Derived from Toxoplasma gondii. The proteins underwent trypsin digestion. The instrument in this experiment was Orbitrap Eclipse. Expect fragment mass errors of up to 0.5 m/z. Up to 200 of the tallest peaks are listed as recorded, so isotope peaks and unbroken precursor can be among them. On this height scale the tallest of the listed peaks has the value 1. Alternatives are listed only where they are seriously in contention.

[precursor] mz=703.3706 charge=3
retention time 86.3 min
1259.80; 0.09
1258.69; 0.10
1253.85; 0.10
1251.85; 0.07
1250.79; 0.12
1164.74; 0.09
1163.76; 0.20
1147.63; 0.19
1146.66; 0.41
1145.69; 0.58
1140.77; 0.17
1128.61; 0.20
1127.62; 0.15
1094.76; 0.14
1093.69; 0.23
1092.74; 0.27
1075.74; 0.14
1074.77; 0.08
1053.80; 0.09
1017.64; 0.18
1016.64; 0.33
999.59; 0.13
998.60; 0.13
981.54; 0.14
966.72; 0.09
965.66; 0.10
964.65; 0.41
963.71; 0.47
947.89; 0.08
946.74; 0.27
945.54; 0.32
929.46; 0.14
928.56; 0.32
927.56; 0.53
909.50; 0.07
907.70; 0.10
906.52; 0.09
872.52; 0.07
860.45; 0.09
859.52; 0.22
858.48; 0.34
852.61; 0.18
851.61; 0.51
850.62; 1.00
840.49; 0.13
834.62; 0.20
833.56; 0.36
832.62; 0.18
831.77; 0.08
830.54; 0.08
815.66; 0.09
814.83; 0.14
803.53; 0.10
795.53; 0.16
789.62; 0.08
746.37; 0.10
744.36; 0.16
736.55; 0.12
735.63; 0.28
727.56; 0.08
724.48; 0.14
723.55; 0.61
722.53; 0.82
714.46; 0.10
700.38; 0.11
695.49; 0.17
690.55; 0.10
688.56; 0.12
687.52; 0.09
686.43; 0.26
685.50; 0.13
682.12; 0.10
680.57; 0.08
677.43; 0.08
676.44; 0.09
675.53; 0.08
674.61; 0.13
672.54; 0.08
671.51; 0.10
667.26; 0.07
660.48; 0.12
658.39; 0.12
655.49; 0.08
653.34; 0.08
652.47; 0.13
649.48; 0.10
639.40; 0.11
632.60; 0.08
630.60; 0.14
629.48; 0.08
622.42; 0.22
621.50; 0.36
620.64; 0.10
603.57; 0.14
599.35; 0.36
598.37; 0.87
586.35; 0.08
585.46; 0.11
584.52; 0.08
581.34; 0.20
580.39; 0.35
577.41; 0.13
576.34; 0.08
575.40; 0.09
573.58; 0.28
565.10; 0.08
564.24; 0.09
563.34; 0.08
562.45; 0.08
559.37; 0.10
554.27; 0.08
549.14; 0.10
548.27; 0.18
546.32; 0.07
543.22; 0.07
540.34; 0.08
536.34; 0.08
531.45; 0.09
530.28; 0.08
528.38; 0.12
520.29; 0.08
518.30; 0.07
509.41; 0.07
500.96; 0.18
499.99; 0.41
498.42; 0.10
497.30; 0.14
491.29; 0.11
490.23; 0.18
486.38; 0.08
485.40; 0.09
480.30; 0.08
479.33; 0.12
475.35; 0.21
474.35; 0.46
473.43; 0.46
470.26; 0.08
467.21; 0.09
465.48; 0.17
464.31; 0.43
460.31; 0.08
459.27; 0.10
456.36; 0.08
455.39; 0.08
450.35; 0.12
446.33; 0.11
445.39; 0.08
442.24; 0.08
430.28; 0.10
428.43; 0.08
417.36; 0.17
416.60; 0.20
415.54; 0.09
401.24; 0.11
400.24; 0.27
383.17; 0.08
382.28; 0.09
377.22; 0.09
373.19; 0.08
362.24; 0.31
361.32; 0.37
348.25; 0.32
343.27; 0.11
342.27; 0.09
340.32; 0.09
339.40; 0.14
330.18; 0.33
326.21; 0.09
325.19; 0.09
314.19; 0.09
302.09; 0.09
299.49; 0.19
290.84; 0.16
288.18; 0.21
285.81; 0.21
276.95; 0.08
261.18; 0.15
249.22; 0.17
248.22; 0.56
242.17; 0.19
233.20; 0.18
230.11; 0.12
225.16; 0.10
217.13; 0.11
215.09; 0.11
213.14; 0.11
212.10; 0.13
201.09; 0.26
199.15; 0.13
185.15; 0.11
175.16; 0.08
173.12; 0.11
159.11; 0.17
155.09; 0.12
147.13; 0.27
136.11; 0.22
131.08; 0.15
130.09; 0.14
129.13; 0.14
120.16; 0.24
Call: TPSNPTPYSAELQTFLITK, likely, 65%; else PTSNPTPYSAELQTFLITK, unlikely, 30%
Observed mass: 2107.090 Da
Peaks accounted for for the leading candidate:
- imm F, 120.16
- imm Y, 136.11
- y1, 147.13
- b2, 199.15
- y2, 248.22
- y3-H2O, 343.27
- y3, 361.32
- b4-H2O, 382.28
- b4, 400.24
- y4-H2O, 456.36
- b9-H2O++, 464.31
- b9++, 473.43
- b5-H2O, 479.33
- b5, 497.30
- b10-H2O++, 499.99
- b11++ or y10-H2O++, 573.58
- b6-H2O, 580.39
- b6, 598.37
- b6 13C, 599.35
- y5, 621.50
- b7, 695.49
- y6, 722.53
- a8, 830.54
- y7-H2O, 832.62
- b8-H2O, 840.49
- y7, 850.62
- y7 13C, 851.61
- b8, 858.48
- b8 13C, 859.52
- b9, 945.54
- y8, 963.71
- b18++, 981.54
- b10, 1016.64
- b10 13C, 1017.64
- y9, 1092.74
- y9 13C, 1093.69
- b11, 1145.69
- b11 13C, 1146.66
- y10, 1163.76
- y10 13C, 1164.74
- y11, 1250.79
- y11 13C, 1251.85
- b12, 1258.69
- b12 13C, 1259.80